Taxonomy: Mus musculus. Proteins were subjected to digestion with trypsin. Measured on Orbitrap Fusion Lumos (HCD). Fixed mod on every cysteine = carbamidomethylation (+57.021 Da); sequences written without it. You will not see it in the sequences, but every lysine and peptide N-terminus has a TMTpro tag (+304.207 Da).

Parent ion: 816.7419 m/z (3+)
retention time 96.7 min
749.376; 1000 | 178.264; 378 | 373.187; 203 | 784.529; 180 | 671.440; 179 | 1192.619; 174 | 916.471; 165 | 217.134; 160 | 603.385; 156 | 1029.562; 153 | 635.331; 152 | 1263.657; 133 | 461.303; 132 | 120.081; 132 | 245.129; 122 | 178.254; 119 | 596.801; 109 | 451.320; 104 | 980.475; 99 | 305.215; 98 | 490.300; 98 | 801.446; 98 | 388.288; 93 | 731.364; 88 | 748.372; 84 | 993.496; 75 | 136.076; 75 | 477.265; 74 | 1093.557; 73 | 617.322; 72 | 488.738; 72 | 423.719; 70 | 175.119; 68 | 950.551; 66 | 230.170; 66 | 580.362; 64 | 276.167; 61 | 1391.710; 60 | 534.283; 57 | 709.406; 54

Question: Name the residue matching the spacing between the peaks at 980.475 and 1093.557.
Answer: The gap comes to 113.082. The residue that fits is leucine or isoleucine (L/I), residue mass 113.084.

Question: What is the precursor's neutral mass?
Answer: Result 2447.204 Da; calc: (m/z − 1.00728) × 3.

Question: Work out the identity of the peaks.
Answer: [(175.119, "y1 +R"), (276.167, "y2 +T"), (490.300, "y4 +TL"), (603.385, "y5 +L"), (980.475, "y8 +DM(+15.99)D"), (1093.557, "y9 +L"), (477.265, "b2 +GD"), (534.283, "b3 +G"), (635.331, "b4 +T"), (749.376, "b5 +N"), (993.496, "b7 +PF"), (801.446, "y7-CH4SO"), (916.471, "y8-CH4SO"), (1029.562, "y9-CH4SO"), (1192.619, "y10-CH4SO"), (1263.657, "y11-CH4SO"), (1391.710, "y12-CH4SO"), (617.322, "b4-H2O"), (731.364, "b5-H2O"), (217.134, "internal PF-CO"), (245.129, "internal PF"), (373.187, "internal PFQ"), (120.081, "immonium F"), (136.076, "immonium Y"), (305.215, "tag ion")]

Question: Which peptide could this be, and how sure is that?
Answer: GDGTNPFQAYLDM(+15.99)DLTLTR - almost certain
Likely interfering peptide: GVPIIFADELDDSKPPPSSSM(+15.99)PLILQEEK, 5+, precursor 817.05. Ions: y1 451.320, b2 461.303, y2 580.362, b4 671.440, y3 709.406, b5 784.529, y5 950.551